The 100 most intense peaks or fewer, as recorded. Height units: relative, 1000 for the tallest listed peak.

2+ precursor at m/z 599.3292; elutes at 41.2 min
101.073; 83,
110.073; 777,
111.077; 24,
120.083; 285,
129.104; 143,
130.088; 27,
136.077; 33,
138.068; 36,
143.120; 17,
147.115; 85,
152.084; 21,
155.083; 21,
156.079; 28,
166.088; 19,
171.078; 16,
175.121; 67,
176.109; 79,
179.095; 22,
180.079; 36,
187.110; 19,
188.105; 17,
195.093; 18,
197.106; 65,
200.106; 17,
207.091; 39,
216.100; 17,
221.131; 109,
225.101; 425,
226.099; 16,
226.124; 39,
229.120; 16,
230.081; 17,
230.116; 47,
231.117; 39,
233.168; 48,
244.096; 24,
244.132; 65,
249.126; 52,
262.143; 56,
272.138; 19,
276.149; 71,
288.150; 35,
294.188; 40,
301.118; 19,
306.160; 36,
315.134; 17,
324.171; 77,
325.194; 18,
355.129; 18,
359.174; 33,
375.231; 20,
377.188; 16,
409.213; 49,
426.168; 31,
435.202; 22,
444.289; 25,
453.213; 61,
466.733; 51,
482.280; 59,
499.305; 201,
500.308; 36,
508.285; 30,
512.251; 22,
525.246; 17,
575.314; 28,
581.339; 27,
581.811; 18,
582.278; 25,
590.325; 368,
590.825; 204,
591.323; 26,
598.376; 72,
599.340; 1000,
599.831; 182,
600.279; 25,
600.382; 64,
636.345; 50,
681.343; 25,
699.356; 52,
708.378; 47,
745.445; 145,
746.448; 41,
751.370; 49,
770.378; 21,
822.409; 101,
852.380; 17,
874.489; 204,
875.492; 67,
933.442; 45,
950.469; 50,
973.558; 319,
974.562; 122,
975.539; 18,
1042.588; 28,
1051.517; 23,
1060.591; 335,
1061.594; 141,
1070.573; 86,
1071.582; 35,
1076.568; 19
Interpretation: HSVEFVPLNR
Probability: 99%
Elemental formula: C54H84N16O15; Theoretical neutral mass: 1196.6302 Da; Precursor error: +11.4 ppm; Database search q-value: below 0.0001; Neutral mass: 1196.644 Da
Fragment annotation:
H immonium: 110.073
H immonium isotope: 111.077
F immonium: 120.083
y1: 175.121
int SV: 187.110
a2: 197.106
b2-18: 207.091
b2: 225.101
int VE: 229.120
y2-17: 272.138
b3-18: 306.160
b3: 324.171
b4-18: 435.202
b4: 453.213
y4-17: 482.280
y4: 499.305
y4 isotope: 500.308
b5-18: 582.278
p-18^2: 590.325
p-18^2 isotope: 590.825
p-18^2 2nd isotope: 591.323
b6-18: 681.343
b6: 699.356
y6: 745.445
y6 isotope: 746.448
y7: 874.489
y7 isotope: 875.492
y8: 973.558
y8 isotope: 974.562
y9-18: 1042.588
y9: 1060.591
y9 isotope: 1061.594

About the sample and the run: Recorded for this sample: material: bacterial cells; medium: meat simulation medium; time: exponential growth phase. Digestion enzyme: trypsin. The peptide ions were fragmented by HCD; the mass spectrometer was Q Exactive HF-X.